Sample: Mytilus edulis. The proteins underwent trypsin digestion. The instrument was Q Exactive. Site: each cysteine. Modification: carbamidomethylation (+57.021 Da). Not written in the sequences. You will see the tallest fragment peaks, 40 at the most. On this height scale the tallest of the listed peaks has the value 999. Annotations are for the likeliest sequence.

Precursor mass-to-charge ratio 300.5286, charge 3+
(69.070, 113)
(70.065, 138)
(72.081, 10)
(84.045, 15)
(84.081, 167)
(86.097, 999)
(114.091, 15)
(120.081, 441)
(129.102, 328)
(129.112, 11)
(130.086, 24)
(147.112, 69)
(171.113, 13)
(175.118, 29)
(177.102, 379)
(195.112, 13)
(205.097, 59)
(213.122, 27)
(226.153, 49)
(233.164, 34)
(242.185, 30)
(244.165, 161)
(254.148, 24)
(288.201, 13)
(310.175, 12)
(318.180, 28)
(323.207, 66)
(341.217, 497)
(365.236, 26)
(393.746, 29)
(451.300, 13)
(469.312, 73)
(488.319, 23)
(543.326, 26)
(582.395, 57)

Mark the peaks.
- 147.112: y1+
- 244.165: y2+
- 341.217: y3+
- 469.312: y4+
- 582.395: y5+
- 365.236: y6++
- 393.746: y7++
- 171.113: b2+
- 318.180: b3+
- 129.102: y1-H2O+
- 130.086: y1-NH3+
- 226.153: y2-H2O+
- 323.207: y3-H2O+
- 451.300: y4-H2O+
- 177.102: internal-GF-CO
- 195.112: internal-PP
- 205.097: internal-GF
- 242.185: internal-LK
- 70.065: imm. P
- 84.081: imm. K-NH3
- 86.097: imm. L/I
- 120.081: imm. F

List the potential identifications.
{"IGFLKPPK": "confident, 99%"}

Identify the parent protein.
Protein FAM210B, mitochondrial (MEDL_67521, A0A8S3VPY5), residues 573 to 580.